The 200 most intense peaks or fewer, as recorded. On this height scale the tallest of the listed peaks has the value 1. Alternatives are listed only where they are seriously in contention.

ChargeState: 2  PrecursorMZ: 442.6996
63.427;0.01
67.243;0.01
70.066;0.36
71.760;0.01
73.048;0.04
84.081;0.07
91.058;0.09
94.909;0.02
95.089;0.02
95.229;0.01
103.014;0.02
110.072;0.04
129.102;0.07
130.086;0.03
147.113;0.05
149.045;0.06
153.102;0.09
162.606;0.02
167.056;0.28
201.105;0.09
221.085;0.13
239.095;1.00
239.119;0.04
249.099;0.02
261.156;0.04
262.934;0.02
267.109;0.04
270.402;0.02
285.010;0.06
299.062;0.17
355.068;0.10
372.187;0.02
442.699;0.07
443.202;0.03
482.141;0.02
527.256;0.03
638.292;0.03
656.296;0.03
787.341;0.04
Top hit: PMEHENK
Confidence: 90%
Not ruled out: none found
Monoisotopic mass: 883.3858 Da
Error: -1.3 ppm
Explained intensity: 32%
Bonds covered: 5 of 6
Neutral mass: 883.385 Da
Order not shown by the fragments: H4-E5
Interpreted peaks:
- imm. P, 70.066
- imm. K-NH3, 84.081
- imm. H, 110.072
- y(1)-H2O, 129.102
- y(1)-NH3, 130.086
- y(1), 147.113
- a(2), 201.105
- int. EH-H2O, 249.099
- y(2), 261.156
- int. EH, 267.109
- y(3)-H2O, 372.187
- precursor++, 442.699
- precursor++ M+1, 443.202
- y(4), 527.256
- y(5)-H2O, 638.292
- y(5), 656.296
- y(6), 787.341

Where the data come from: Peptides were generated by digestion with trypsin. Precursors were fragmented using HCD.